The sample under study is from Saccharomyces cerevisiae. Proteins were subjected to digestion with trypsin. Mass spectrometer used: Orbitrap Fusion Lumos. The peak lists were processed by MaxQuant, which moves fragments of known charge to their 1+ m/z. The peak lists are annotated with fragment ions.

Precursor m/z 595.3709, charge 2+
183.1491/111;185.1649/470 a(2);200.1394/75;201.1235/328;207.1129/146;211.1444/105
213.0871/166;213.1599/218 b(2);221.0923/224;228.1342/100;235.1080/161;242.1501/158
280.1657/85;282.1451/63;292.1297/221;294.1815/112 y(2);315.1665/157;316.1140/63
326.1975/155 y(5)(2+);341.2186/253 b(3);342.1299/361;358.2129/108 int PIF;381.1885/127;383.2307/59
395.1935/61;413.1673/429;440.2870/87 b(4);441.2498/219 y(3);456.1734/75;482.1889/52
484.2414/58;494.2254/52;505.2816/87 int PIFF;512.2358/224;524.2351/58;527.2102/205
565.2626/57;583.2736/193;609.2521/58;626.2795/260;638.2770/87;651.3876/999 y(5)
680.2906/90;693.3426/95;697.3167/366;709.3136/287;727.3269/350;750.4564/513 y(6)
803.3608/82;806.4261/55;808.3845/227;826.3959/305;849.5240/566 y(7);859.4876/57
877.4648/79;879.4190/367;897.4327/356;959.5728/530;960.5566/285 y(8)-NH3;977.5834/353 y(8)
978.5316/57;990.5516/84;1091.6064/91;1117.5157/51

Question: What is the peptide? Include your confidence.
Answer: VLQVVPIFFK
How sure: 0.99

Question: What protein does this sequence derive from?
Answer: Protein MON2 (MON2, P48563), residues 117 to 126.

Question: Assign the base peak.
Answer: Ion y(5) is the peak at m/z 651.3876: the last 5 residues (PIFFK), charge 1+.

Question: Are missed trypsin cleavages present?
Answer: It has none.